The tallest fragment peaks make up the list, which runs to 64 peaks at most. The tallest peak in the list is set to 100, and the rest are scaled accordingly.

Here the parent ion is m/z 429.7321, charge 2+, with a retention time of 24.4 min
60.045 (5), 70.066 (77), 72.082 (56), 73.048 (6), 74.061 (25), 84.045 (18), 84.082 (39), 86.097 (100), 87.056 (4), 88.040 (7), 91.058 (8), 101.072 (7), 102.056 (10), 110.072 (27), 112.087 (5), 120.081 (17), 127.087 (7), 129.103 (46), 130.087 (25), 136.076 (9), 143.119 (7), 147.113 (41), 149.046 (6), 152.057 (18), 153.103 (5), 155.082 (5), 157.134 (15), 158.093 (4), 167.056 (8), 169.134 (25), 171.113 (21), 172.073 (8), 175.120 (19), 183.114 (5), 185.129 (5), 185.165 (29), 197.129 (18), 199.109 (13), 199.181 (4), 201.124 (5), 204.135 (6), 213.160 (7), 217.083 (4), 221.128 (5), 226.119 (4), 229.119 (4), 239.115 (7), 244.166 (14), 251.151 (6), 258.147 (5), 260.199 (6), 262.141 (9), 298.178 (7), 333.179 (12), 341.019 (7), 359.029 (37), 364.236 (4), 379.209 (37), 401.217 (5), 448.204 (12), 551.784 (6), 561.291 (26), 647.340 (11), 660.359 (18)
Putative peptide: TPVIDADK - firm
PTMs: none | Bond coverage: 7 of 7 | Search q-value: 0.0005 | From protein: Cytoplasmic dynein 1 heavy chain 1 (DYNC1H1, Q14204) | Residues: 122-129 | Neutral mass: 857.450 Da | Order taken from the database: none
Labelled peaks: 70.066 -> immonium P, 72.082 -> immonium V, 74.061 -> a1, 84.082 -> immonium K-NH3, 86.097 -> immonium L/I, 88.040 -> immonium D, 129.103 -> y1-H2O, 130.087 -> y1-NH3, 147.113 -> y1, 169.134 -> int. PV-CO, 171.113 -> a2, 185.165 -> int. VI-CO, 197.129 -> int. PV, 199.109 -> b2, 201.124 -> int. ID-CO, 213.160 -> int. VI, 229.119 -> int. ID, 262.141 -> y2, 298.178 -> b3, 333.179 -> y3, 379.209 -> y7 2+, 448.204 -> y4, 561.291 -> y5, 660.359 -> y6

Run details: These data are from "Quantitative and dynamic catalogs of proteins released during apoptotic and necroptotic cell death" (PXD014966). Taxonomy: Homo sapiens. Recorded for this sample: time: 1 h; method: label-free. The protease here was trypsin. Precursors were fragmented using HCD.